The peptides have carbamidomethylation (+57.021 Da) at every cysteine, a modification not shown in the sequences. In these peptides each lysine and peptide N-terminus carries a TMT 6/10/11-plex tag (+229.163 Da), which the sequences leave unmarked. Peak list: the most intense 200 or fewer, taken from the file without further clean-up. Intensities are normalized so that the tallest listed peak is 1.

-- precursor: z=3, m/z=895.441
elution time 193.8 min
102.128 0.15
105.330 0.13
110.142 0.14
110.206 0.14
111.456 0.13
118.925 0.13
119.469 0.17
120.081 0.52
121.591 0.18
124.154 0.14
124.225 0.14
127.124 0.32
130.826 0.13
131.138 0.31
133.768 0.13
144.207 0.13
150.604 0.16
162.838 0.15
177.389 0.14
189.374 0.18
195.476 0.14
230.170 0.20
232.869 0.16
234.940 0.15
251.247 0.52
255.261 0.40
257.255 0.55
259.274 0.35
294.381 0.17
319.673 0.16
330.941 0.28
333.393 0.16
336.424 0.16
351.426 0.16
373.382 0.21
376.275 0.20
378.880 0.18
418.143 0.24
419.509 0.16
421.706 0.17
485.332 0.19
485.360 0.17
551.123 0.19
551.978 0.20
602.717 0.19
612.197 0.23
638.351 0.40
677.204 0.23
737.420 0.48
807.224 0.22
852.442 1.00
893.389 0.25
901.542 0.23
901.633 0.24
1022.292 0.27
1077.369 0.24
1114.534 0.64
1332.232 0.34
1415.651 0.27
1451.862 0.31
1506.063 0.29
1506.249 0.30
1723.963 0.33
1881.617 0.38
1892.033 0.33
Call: GFGFVDFDSAEAAQSAFNAM[Oxidation]K
Conf.: good
Intensity explained: 25% | Backbone bonds with an ion: 5 of 20 | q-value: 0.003 | Precursor neutral mass: 2683.301 Da | Order taken from the database: G1-F4, F7-D8, S9-M20
Interpreted peaks:
376.28 → y1
638.35 → b4
737.42 → b5
852.44 → b6
1114.53 → b8
120.08 → imm F
230.17 → tag ion
127.12 → tag reporter
131.14 → tag reporter

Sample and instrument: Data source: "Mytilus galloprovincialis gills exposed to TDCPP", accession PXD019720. Organism of origin: Mytilus galloprovincialis. Sample details: run type: fraction series; material: gills; mixed conditions: control, solvent control (acetone) and TDCPP 10 µg/L at 7 and 28 days; extract: high pH reversed-phase peptide fraction; fraction: fraction 6. Proteins were subjected to digestion with trypsin. Source instrument: LTQ Orbitrap Elite.